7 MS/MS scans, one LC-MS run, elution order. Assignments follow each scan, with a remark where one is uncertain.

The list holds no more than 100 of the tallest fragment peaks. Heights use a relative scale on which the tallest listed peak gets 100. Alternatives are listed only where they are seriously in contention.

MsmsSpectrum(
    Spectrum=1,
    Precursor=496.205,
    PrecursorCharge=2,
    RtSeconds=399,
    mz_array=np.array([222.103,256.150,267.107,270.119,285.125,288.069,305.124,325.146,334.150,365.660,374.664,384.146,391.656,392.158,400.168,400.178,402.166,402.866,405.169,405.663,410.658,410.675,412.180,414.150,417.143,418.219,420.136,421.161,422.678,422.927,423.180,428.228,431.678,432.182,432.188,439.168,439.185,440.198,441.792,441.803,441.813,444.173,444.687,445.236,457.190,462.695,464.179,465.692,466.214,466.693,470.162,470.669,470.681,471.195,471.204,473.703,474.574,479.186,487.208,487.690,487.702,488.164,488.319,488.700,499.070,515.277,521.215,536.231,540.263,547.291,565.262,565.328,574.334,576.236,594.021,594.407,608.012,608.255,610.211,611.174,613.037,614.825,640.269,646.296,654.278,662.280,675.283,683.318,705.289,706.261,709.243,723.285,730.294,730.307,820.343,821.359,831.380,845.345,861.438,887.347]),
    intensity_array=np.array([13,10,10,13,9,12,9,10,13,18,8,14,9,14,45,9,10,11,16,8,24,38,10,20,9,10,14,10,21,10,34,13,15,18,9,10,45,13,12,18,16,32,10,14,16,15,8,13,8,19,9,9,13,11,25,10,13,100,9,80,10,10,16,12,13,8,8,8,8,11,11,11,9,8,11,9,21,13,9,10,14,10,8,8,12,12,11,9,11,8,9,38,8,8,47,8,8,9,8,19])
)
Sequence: NGPDHWHE [almost certain]
Elemental formula: C43H54N14O14
Intensity explained: 23%
Bonds covered: 7 of 7
Protein match: Carbonic anhydrase 3 (Ca3, P16015)
Peaks accounted for: 487.690: precursor-NH3²⁺, 820.343: y6, 439.185: y7²⁺, 723.285: y5, 410.675: y6²⁺, 422.678: b7²⁺, 384.146: b4, 608.255: y4, 471.195: y3, 267.107: y2-H2O, 487.208: precursor-H2O²⁺, 285.125: y2, 521.215: b5, 576.236: internal-DHWH

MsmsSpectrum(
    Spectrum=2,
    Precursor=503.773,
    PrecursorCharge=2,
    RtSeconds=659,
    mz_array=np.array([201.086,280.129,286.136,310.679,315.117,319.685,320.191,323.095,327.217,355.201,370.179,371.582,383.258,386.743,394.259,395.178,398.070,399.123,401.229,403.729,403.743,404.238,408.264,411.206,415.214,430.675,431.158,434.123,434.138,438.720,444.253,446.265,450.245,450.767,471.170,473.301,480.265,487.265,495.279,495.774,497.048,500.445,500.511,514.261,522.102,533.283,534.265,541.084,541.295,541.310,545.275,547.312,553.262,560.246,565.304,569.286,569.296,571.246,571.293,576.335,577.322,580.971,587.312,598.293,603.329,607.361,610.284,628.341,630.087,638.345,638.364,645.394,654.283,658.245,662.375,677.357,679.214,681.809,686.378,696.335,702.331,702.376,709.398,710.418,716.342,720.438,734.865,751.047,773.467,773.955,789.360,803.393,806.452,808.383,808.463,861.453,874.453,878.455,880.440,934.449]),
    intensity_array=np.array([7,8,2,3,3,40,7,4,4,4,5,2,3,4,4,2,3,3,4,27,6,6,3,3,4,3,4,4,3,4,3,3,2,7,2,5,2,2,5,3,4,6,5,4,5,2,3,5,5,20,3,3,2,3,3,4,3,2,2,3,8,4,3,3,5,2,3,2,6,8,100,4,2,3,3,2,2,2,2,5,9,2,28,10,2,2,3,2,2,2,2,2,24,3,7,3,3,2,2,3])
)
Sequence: EAPAPPRPTA [almost certain]
Elemental formula: C44H71N13O14
Intensity explained: 46%
Bonds covered: 5 of 9
Protein match: Mitochondrial glutamate carrier 1 (Slc25a22, Q9D6M3)
Peaks accounted for: 638.364: y6, 319.685: y6²⁺, 709.398: y7, 403.729: y8²⁺, 806.452: y8, 541.310: y5, 280.129: b3-H2O, 201.086: b2, 355.201: y7²⁺, 545.275: b6-H2O, 444.253: y4, 310.679: y6-H2O²⁺, 450.245: b9-H2O²⁺

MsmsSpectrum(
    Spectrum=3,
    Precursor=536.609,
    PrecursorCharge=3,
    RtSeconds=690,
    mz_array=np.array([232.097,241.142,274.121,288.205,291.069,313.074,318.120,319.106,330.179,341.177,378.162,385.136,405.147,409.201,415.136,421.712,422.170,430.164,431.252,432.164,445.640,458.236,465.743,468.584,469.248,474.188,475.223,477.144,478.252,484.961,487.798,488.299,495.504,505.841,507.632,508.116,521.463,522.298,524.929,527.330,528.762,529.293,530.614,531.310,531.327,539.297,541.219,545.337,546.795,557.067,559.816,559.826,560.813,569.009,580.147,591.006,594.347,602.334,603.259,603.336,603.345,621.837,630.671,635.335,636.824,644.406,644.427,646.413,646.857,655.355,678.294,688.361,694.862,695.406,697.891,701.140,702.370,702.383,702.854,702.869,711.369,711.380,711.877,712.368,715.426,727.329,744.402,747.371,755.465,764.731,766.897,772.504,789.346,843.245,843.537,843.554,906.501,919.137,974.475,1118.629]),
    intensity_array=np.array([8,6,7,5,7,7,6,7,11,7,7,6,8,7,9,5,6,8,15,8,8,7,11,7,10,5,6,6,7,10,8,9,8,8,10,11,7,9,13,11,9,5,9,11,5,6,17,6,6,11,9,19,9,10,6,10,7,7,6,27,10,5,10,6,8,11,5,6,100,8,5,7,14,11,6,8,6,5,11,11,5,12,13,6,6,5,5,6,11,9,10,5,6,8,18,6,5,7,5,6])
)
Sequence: GEESSGSMAKVKERL [almost certain]
Elemental formula: C65H114N20O25S
Intensity explained: 35%
Bonds covered: 11 of 14
Protein match: Actin-histidine N-methyltransferase (Setd3, Q91WC0)
Peaks accounted for: 646.857: y12²⁺, 603.336: y11²⁺, 559.826: y10²⁺, 843.537: y7, 644.406: y5, 702.869: y13-H2O²⁺ iso1, 755.465: y6-NH3, 531.310: y9²⁺, 702.854: y13-NH3²⁺, 527.330: y4-H2O, 766.897: y14-H2O²⁺, 522.298: y9-H2O²⁺, 530.614: precursor-H2O³⁺, 488.299: y8²⁺ iso1, 487.798: y8²⁺, 702.370: y13-H2O²⁺, 545.337: y4, 385.136: b4-H2O, 1118.629: y10, 474.188: b10-NH3²⁺, 772.504: y6, 288.205: y2, 711.369: y13²⁺

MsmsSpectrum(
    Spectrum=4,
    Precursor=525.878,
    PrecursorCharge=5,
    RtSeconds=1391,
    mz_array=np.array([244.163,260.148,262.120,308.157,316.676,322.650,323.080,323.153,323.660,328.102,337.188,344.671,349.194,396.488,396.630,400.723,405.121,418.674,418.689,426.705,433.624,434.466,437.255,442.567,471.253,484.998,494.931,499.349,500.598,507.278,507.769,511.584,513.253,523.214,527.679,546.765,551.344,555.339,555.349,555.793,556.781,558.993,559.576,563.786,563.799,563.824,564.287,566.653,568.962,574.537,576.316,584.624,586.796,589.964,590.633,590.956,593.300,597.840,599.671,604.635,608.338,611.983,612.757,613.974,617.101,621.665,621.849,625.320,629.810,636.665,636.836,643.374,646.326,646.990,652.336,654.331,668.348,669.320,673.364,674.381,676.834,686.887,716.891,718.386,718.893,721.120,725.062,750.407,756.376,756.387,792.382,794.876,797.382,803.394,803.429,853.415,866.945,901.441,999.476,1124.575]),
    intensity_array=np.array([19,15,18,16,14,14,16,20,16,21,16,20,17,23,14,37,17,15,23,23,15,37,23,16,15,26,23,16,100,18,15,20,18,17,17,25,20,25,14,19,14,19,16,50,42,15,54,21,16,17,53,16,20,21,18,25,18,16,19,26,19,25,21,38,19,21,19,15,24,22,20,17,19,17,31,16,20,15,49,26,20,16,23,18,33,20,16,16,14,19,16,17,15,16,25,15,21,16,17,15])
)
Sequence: KEWLRSPDNPM(ox)NQRALPFNAPK [highly likely]
Elemental formula: C116H181N35O33S
Intensity explained: 21%
Bonds covered: 6 of 21
Protein match: Coiled-coil domain-containing protein 124 (Ccdc124, Q9D8X2)
Peaks accounted for: 500.598: y13³⁺, 564.287: b9²⁺ iso1, 576.316: y5, 563.786: b9²⁺, 673.364: y6, 613.974: b15³⁺, 400.723: b6²⁺, 676.834: b11-H2O²⁺, 244.163: y2, 750.407: y13²⁺, 337.188: y6²⁺

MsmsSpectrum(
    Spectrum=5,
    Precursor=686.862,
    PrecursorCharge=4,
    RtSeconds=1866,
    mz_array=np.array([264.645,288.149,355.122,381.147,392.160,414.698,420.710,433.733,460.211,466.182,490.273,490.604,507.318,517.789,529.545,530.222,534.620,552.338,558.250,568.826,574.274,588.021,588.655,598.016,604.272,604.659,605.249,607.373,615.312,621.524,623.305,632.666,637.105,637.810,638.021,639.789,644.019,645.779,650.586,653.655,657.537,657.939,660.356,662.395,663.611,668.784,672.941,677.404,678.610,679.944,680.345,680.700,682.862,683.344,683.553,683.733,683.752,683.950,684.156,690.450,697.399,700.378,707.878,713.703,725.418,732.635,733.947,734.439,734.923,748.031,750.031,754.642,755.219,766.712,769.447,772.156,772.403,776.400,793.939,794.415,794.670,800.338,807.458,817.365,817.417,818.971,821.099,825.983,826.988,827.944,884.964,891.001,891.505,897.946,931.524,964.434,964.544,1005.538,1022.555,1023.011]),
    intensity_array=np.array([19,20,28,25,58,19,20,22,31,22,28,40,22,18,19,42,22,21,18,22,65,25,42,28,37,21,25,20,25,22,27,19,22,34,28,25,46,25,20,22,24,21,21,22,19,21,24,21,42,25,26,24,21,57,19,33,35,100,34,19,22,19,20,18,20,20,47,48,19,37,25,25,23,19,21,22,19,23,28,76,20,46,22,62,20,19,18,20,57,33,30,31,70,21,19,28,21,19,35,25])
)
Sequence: MRASQQDFENALNQVKLLKKDPGN [highly likely]
Elemental formula: C117H194N36O38S
Intensity explained: 15%
Bonds covered: 7 of 23
Protein match: Enoyl-CoA delta isomerase 2 (Eci2, Q9WUR2)
Peaks accounted for: 574.274: b5, 817.365: b7, 733.947: y13²⁺, 800.338: b7-NH3, 604.272: b10²⁺, 891.001: y16²⁺, 964.434: b8, 639.789: b11²⁺, 769.447: y14²⁺, 964.544: y17²⁺, 677.404: y12²⁺, 725.418: y13-NH3²⁺, 288.149: b2

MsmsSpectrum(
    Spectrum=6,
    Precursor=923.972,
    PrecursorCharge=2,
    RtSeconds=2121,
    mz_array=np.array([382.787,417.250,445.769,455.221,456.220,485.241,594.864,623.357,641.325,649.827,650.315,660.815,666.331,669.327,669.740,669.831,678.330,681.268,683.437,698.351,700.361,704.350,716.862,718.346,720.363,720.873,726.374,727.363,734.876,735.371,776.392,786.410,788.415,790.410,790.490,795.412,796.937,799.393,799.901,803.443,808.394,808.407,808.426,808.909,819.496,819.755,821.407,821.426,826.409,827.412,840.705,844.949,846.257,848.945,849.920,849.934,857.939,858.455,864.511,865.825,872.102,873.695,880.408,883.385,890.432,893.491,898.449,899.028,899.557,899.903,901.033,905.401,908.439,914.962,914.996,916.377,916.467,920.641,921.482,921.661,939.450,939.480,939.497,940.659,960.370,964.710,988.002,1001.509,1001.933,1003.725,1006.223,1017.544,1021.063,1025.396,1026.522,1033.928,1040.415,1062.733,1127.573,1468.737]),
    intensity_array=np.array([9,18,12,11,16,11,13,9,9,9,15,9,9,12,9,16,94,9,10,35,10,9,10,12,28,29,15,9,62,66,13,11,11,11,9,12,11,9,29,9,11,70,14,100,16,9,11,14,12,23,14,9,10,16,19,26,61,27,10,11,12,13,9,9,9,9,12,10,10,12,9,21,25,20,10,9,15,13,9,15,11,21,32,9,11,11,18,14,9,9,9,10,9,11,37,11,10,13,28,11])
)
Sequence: RPDSELQLSTGNGLFVN [almost certain]
Elemental formula: C79H127N23O28
Intensity explained: 50%
Bonds covered: 11 of 16
Peaks accounted for: 808.909: b15²⁺ iso1, 678.330: b13²⁺, 808.407: b15²⁺, 735.371: b14²⁺ iso1, 734.876: b14²⁺, 857.939: b16²⁺, 1026.522: b9, 698.351: b6, 939.497: b8, 799.901: b15-NH3²⁺, 1127.573: b10, 720.363: y7, 908.439: y9, 914.962: precursor-H2O²⁺, 417.250: internal-GLFV, 669.831: b13-NH3²⁺, 848.945: b16-H2O²⁺, 456.220: b4, 726.374: b14-NH3²⁺, 826.409: b7, 669.327: b13-H2O²⁺, 808.394: b7-H2O, 1468.737: b14, 821.407: y8, 921.482: b8-H2O, 799.393: b15-H2O²⁺, 890.432: y9-H2O, 649.827: b12²⁺

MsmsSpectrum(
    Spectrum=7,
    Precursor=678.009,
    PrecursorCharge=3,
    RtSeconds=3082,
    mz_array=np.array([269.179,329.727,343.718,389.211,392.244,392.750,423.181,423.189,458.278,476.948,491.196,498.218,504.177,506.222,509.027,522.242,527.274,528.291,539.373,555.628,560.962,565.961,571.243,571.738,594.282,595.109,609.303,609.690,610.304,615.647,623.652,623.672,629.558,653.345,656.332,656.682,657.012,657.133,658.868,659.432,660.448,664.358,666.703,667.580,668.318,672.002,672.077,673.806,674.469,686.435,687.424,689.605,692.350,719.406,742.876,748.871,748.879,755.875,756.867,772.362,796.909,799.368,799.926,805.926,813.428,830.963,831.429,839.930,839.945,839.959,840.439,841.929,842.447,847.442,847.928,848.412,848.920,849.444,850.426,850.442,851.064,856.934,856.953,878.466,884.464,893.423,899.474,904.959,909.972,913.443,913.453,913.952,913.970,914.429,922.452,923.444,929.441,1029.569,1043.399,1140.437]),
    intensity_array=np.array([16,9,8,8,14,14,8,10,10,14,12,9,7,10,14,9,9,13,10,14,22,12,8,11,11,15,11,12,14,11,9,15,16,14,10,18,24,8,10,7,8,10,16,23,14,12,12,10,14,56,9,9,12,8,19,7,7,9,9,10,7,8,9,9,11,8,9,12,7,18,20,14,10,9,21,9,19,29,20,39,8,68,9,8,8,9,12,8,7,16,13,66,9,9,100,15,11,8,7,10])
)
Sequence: GRLLVFPM(ox)DGSHWLSMLG [about even]; or GRLLVFPMDGSHWLSM(ox)LG [less likely]
Same sequence; the site is what is uncertain.
Peaks accounted for (first sequence): 922.452: b16²⁺, 856.934: b15²⁺, 913.952: b16-NH3²⁺, 686.435: b6, 657.012: precursor-CH4SO³⁺ iso1, 847.928: b15-H2O²⁺, 848.920: b15-NH3²⁺ iso1, 656.682: precursor-CH4SO³⁺, 913.443: b16-H2O²⁺, 392.244: b7²⁺, 672.002: precursor-H2O³⁺, 813.428: b14²⁺, 539.373: b5, 673.806: y12²⁺, 848.412: b15-NH3²⁺, 756.867: b13²⁺, 343.718: b6²⁺, 504.177: internal-PM(ox)DGS

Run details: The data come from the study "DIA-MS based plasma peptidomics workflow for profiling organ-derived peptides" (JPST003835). Species: Mus musculus. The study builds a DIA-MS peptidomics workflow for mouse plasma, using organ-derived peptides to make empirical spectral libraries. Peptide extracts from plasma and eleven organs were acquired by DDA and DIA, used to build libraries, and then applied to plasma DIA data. Recorded for this sample: material: liver; extract: endogenous peptide extract. No protease step here; the peptides were measured undigested. Tandem mass spectra were obtained on timsTOF HT.